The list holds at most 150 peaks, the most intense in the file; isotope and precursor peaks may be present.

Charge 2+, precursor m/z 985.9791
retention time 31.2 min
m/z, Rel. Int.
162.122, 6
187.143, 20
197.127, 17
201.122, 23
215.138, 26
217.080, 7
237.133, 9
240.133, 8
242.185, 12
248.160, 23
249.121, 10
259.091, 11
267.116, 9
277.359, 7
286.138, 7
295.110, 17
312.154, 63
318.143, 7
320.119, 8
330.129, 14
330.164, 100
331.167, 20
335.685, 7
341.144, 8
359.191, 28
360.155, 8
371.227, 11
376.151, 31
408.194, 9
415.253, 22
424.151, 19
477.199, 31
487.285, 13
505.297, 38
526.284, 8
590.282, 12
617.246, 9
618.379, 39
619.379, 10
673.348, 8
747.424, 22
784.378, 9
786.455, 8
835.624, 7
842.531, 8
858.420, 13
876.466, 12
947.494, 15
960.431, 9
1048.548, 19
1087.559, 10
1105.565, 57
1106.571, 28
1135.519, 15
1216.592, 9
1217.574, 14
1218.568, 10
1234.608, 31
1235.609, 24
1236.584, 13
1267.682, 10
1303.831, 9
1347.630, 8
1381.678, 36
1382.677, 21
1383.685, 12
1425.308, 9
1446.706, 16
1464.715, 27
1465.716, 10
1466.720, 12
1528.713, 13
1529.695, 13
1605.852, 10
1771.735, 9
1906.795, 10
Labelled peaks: 248.160 = y2+ | 505.297 = y4+ | 618.379 = y5+ | 747.424 = y6+ | 876.466 = y7+ | 947.494 = y8+ | 1048.548 = y9+ | 1105.565 = y10+ | 1234.608 = y11+ | 1381.678 = y12+ | 1528.713 = y13+ | 215.138 = b2+ | 330.164 = b3+ | 590.282 = b5+ | 359.191 = y3-H2O+ | 487.285 = y4-H2O+ | 1087.559 = y10-H2O+ | 1216.592 = y11-H2O+ | 1217.574 = y11-NH3+ | 1464.715 = y13-CH4SO+ | 197.127 = b2-H2O+ | 312.154 = b3-H2O+ | 526.284 = b5-CH4SO+ | 673.348 = b6-CH4SO+ | 187.143 = a2+ | 217.080 = internal TD | 242.185 = internal LK | 259.091 = internal EE | 267.116 = internal M(ox)F-CO | 295.110 = internal M(ox)F | 330.129 = internal AEE | 371.227 = internal ELK | 376.151 = internal DIM(ox) | 408.194 = internal IM(ox)F | 424.151 = internal M(ox)FE | 477.199 = internal TDIM(ox) | 331.167 = b3+ isotope | 619.379 = y5+ isotope | 1106.571 = y10+ isotope | 1218.568 = y11-NH3+ isotope | 1235.609 = y11+ isotope | 1382.677 = y12+ isotope | 1383.685 = y12+ 2nd isotope | 1465.716 = y13-CH4SO+ isotope | 1466.720 = y13-CH4SO+ 2nd isotope
Ranked matches:
  ITDIM(ox)FEGTAEELKETK, probability 99%
Precursor mass error: -6.0 ppm
Intensity explained: 76%
Cleavages seen: 13 of 16
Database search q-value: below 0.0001
Species: Flavobacterium johnsoniae
Stretches of unproven order: I1-T2, K14-E15, T16-K17

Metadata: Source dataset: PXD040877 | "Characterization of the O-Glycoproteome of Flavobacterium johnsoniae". Origin (species): Flavobacterium johnsoniae UW101. Sample conditions: strain: UW101; material: soluble fraction; extract: SDS-PAGE gel bands, trypsin digest. Protease used: trypsin. MS instrument: Orbitrap Fusion Lumos.